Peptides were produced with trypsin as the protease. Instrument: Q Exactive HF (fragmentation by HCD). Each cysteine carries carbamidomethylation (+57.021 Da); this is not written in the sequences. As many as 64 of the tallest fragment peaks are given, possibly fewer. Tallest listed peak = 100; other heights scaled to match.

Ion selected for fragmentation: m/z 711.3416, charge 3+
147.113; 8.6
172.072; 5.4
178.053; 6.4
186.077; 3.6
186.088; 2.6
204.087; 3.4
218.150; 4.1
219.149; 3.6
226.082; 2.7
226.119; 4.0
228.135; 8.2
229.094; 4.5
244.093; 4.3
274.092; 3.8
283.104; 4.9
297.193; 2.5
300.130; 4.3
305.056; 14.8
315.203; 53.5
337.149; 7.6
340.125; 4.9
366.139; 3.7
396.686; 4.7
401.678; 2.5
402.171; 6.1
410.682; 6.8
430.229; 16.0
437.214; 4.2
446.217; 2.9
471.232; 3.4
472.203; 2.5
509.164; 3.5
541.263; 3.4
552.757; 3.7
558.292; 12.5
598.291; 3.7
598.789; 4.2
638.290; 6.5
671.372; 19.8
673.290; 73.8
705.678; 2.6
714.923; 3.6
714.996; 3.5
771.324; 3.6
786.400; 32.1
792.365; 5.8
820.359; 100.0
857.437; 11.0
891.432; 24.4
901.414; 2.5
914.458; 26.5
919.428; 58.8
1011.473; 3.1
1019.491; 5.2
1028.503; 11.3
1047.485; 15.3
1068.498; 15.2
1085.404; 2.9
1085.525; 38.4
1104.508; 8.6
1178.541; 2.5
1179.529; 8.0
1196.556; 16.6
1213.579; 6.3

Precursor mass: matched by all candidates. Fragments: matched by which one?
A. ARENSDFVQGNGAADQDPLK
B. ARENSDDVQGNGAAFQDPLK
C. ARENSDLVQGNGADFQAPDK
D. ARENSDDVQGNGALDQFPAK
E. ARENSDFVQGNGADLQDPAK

Answer: E
Count the b and y ions that match: 17 for A, 4 for B, 8 for C, 6 for D and 22 for E.

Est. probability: 99%
Peak identities: y1 = 147.113, int GN = 172.072, int QG = 186.088, y2 = 218.150, int EN-H2O = 226.082, int VQ = 228.135, int GNG = 229.094, int EN = 244.093, y3-H2O = 297.193, int QGN = 300.130, y3 = 315.203, b6++ = 337.149, b7-H2O++ = 401.678, b7-NH3++ = 402.171, b7++ = 410.682, y4 = 430.229, b4 = 471.232, int DLQD = 472.203, y5-NH3 = 541.263, b10++ = 552.757, y5 = 558.292, y12-H2O++ = 598.291, y12-H2O++ isotope = 598.789, b12++ = 638.290, y6 = 671.372, b6 = 673.290, y7 = 786.400, a7 = 792.365, b7 = 820.359, y8 = 857.437, a8 = 891.432, b8-H2O = 901.414, y9 = 914.458, b8 = 919.428, y10-NH3 = 1011.473, a9 = 1019.491, y10 = 1028.503, b9 = 1047.485, y11-NH3 = 1068.498, y11 = 1085.525, b10 = 1104.508, y12-NH3 = 1196.556, y12 = 1213.579